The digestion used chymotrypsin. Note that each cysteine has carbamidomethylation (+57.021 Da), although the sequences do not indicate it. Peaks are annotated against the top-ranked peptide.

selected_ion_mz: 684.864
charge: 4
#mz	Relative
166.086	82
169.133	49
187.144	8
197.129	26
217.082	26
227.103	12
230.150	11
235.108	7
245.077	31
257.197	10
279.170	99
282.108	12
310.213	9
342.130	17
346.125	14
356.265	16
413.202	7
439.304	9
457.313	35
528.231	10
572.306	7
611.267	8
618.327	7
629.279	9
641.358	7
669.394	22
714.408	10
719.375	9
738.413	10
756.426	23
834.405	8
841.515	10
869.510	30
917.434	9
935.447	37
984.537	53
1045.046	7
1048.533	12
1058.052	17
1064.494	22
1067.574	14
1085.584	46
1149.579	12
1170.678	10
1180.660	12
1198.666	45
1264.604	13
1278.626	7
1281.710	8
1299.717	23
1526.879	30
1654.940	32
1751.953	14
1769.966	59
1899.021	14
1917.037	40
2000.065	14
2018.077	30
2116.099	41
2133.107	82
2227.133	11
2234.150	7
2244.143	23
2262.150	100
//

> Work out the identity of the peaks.
b20: 2262.150
y2: 279.170
y1: 166.086
b19: 2133.107
b16: 1769.966
b9: 984.537
int(PV-CO): 169.133
b10: 1085.584
b11: 1198.666
b19-NH3: 2116.099
b17: 1917.037
b4: 457.313
b15: 1654.940
int(DE): 245.077
b14: 1526.879
b18: 2018.077
b8: 869.510
int(PV): 197.129
int(DT): 217.082
b20-H2O: 2244.143
b12: 1299.717
b7: 756.426
b6: 669.394
y9-H2O: 1064.494
int(DEP): 342.130
b19-H2O++: 1058.052
b3: 356.265
b16-H2O: 1751.953
b17-H2O: 1899.021
b10-H2O: 1067.574
int(TDE): 346.125
b18-H2O: 2000.065
int(EP): 227.103
b11-H2O: 1180.660
int(TK): 230.150
b13++: 714.408
int(PDSID): 528.231
a11: 1170.678
a8: 841.515
b2: 257.197
b7-H2O: 738.413
b4-H2O: 439.304
int(PDSIDT): 629.279
int(PVL): 310.213
b12-H2O: 1281.710
b12-H2O++: 641.358
a20: 2234.150
int(VTPD): 413.202

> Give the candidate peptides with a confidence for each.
{"KKVTPDSIDTITKVQDFTDEPVLF": 0.99}

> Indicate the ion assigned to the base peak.
Ion b20 is the peak at m/z 2262.150: the first 20 residues (KKVTPDSIDTITKVQDFTDE), charge 1+.

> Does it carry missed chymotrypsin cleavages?
2 (after F17 and L23).

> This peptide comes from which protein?
phytanoyl-CoA dioxygenase (phyh-1, O62514), residues 88 to 111.

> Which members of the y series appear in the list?
y1 and y2.